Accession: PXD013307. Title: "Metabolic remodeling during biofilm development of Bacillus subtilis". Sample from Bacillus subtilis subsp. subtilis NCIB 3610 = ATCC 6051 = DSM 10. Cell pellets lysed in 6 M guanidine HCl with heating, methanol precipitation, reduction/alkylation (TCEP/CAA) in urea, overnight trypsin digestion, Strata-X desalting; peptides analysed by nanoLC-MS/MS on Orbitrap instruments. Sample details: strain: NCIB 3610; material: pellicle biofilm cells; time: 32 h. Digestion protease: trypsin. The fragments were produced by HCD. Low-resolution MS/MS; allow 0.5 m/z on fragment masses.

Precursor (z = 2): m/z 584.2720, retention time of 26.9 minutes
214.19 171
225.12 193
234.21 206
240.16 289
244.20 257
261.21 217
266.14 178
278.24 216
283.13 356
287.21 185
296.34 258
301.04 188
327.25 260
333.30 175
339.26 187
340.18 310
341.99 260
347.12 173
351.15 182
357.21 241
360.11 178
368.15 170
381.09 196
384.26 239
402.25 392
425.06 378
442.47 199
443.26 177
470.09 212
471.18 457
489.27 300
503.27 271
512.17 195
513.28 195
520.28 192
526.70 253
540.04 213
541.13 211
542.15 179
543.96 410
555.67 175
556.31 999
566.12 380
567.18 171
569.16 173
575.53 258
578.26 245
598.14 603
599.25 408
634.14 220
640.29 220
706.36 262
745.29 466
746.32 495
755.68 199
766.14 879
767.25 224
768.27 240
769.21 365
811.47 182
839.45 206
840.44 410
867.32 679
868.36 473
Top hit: DGKTPEDFMK
How sure: firm
Alternatives: -
Modified residues: none | Molecular formula: C50H78N12O18S | Intensity explained: 23% | Backbone bonds with an ion: 6 of 9 | From protein: Uncharacterized protein YccF (yccF, O34478) | Residues: 211-220 | Measured neutral mass: 1166.529 Da | Residues the ladder does not order: G2-K3, P5-E6, M9-K10
Marked peaks: 766.14 -> y6 | 867.32 -> y7 | 868.36 -> y7 isotope | 402.25 -> b4 | 425.06 -> y3 | 283.13 -> b3-H2O | 526.70 -> y9++ | 767.25 -> y6 isotope | 278.24 -> y2 | 540.04 -> y4 | 301.04 -> b3